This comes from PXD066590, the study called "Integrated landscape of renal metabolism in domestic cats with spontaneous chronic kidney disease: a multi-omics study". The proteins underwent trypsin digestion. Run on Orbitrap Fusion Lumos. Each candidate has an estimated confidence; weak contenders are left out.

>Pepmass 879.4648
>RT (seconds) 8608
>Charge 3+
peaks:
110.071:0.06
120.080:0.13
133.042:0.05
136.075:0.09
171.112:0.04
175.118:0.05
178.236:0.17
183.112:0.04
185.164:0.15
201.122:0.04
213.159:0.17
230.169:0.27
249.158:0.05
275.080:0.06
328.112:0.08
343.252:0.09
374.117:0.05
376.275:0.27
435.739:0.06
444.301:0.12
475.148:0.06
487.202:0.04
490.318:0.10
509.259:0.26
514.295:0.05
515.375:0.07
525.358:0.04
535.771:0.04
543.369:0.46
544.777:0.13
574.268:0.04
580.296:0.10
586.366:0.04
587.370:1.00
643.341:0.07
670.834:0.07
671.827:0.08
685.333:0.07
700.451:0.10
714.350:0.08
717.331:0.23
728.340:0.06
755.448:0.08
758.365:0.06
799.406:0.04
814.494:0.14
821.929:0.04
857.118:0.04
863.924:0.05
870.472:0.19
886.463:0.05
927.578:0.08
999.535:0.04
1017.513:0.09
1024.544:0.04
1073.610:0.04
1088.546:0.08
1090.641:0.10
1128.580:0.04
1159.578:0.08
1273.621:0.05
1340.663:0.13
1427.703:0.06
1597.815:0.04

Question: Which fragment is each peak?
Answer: 376.275 y1 | 490.318 y2 | 587.370 y3 | 700.451 y4 | 814.494 y5 | 927.578 y6 | 1090.641 y7 | 343.252 b1 | 444.301 b2 | 543.369 b3 | 755.448 b5 | 870.472 b6 | 1017.513 b7 | 1088.546 b8 | 1159.578 b9 | 1273.621 b10 | 1073.610 y7-NH3 | 525.358 b3-H2O | 1024.544 b8-CH4SO | 515.375 a3 | 183.112 internal-TV-H2O | 201.122 internal-TV | 275.080 internal-NC[+57.0215] | 328.112 internal-PDD | 475.148 internal-PDDM[+15.9949] | 133.042 imm(C(cam)) | 136.075 imm(Y) | 230.169 cleaved tag

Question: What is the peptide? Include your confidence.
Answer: [+229.1629]-LTVPDDM[+15.9949]AANC[+57.0215]IYLNIPNK[+229.1629] (very strong)